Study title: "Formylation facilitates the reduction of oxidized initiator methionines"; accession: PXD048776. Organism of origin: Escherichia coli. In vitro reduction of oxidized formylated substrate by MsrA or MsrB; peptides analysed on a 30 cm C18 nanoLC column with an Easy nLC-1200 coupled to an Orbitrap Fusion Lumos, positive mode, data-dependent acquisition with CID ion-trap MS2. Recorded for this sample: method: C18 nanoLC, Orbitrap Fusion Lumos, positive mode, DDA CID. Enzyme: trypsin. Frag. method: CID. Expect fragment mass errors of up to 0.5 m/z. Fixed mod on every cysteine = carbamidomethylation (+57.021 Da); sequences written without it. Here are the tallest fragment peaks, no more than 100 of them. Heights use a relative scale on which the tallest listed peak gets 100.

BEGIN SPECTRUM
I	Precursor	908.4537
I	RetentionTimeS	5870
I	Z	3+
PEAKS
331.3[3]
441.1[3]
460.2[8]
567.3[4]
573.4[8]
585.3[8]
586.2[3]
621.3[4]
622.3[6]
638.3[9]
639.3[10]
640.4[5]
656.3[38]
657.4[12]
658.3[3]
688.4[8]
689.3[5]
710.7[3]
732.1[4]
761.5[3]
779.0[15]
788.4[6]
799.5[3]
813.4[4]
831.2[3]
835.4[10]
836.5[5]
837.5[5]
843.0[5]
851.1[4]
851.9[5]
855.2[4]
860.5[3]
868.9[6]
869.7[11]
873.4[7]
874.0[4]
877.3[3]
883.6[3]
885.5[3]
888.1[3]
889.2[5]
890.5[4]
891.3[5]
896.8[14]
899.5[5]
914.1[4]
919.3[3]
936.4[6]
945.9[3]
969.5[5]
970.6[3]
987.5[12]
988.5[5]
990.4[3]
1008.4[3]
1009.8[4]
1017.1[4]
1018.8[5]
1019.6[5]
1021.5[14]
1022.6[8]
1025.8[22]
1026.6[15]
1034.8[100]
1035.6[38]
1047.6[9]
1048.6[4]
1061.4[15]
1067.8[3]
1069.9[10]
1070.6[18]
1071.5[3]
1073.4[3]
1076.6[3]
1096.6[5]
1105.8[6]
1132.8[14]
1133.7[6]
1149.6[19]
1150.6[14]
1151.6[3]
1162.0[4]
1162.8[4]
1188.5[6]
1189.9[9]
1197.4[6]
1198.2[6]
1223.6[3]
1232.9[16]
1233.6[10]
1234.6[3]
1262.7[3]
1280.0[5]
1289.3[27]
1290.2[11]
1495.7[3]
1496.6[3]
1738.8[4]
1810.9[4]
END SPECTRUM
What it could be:
#1 SQLGQAAPSFGGTTGTLQDAFDLEALK (99%)
PTMs: none
Elemental formula: C119H187N31O42
Precursor mass error: -2.1 ppm
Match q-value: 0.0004
From protein: Aspartate-semialdehyde dehydrogenase (asd, P0A9R0)
Position in protein: 38-64
Observed mass: 2722.339 Da
Peptide ends: one end was not made by the enzyme
Annotated peaks:
331.3,y3
460.2,y4
573.4,y5
688.4,y6
835.4,y7
1021.5,y9
1149.6,y10
1262.7,y11
761.5,y14(2+)
868.9,y17(2+)
1034.8,y20(2+)
1069.9,y21(2+)
1105.8,y22(2+)
1198.2,y24(2+)
585.3,b6
656.3,b7
987.5,b10
851.9,b18(2+)
1132.8,b23(2+)
1232.9,b25(2+)
1289.3,b26(2+)
1025.8,y20-H2O(2+)
567.3,b6-H2O
638.3,b7-H2O
639.3,b7-NH3
969.5,b10-H2O
779.0,b17-H2O(2+)
1223.6,b25-H2O(2+)
586.2,b6 13C
640.4,b7-NH3 13C
657.4,b7 13C
836.5,y7 13C
970.6,b10-H2O 13C
988.5,b10 13C
1022.6,y9 13C
1150.6,y10 13C